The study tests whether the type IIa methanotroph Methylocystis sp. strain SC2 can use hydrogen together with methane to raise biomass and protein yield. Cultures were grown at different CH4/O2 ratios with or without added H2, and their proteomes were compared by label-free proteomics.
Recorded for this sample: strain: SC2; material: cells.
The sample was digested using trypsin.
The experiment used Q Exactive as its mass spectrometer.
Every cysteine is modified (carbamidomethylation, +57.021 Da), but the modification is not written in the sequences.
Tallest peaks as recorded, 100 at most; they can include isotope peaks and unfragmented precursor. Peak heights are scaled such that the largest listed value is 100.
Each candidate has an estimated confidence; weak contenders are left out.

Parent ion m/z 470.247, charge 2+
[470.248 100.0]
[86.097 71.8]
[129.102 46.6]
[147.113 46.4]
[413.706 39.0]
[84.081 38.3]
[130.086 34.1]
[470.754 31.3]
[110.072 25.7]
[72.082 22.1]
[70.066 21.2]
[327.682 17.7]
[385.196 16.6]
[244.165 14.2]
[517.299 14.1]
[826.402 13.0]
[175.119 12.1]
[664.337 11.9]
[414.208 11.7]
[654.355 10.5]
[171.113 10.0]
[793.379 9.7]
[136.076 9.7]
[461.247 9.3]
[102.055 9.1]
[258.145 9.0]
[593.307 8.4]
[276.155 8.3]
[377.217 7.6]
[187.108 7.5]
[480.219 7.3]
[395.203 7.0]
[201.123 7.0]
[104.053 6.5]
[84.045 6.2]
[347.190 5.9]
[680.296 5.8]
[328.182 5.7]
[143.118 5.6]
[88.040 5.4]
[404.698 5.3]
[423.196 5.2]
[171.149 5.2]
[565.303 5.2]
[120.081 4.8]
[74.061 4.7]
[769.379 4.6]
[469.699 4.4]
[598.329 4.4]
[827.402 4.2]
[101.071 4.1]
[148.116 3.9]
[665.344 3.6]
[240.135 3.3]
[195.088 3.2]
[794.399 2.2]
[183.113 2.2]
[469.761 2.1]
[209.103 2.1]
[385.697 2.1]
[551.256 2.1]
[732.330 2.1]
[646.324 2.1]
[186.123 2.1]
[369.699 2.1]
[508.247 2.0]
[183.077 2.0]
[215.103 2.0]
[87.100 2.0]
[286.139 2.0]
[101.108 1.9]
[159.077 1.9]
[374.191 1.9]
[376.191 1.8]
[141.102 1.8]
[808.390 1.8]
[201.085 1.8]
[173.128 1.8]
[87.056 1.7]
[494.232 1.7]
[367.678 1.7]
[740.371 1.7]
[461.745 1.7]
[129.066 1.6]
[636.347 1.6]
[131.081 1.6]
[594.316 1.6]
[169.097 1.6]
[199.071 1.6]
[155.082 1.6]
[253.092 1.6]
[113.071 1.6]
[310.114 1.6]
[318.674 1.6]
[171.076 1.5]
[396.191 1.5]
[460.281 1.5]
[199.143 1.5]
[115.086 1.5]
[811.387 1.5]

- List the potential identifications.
  LGDHGLAEK
Confidence: 99%
Not ruled out: none in contention

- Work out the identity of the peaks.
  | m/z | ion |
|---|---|
| 84.045 | imm E-H2O |
| 84.081 | imm K-NH3 |
| 86.097 | imm L/I |
| 87.100 | imm L/I isotope |
| 88.040 | imm D |
| 101.108 | imm K |
| 102.055 | imm E |
| 110.072 | imm H |
| 129.102 | y1-H2O+ |
| 130.086 | y1-NH3+ |
| 143.118 | a2+ |
| 147.113 | y1+ |
| 148.116 | y1+ isotope |
| 171.113 | b2+ |
| 183.077 | AE-H2O internal |
| 195.088 | HG internal |
| 201.085 | AE internal |
| 253.092 | DH internal |
| 258.145 | a3+ |
| 276.155 | y2+ |
| 286.139 | b3+ |
| 310.114 | GDH internal |
| 318.674 | y6-H2O++ |
| 327.682 | y6++ |
| 328.182 | y6++ isotope |
| 347.190 | y3+ |
| 376.191 | y7-H2O++ |
| 385.196 | y7++ |
| 385.697 | y7++ isotope |
| 395.203 | a4+ |
| 404.698 | y8-H2O++ |
| 413.706 | y8++ |
| 414.208 | y8++ isotope |
| 423.196 | b4+ |
| 460.281 | y4+ |
| 461.247 | precursor-H2O++ |
| 461.745 | precursor-H2O++ isotope |
| 470.248 | precursor++ |
| 470.754 | precursor++ isotope |
| 480.219 | b5+ |
| 517.299 | y5+ |
| 593.307 | b6+ |
| 594.316 | b6+ isotope |
| 636.347 | y6-H2O+ |
| 646.324 | b7-H2O+ |
| 654.355 | y6+ |
| 664.337 | b7+ |
| 665.344 | b7+ isotope |
| 769.379 | y7+ |
| 793.379 | b8+ |
| 808.390 | y8-H2O+ |
| 826.402 | y8+ |
| 827.402 | y8+ isotope |

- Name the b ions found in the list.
  b2, b3, b4, b5, b6, b7 and b8.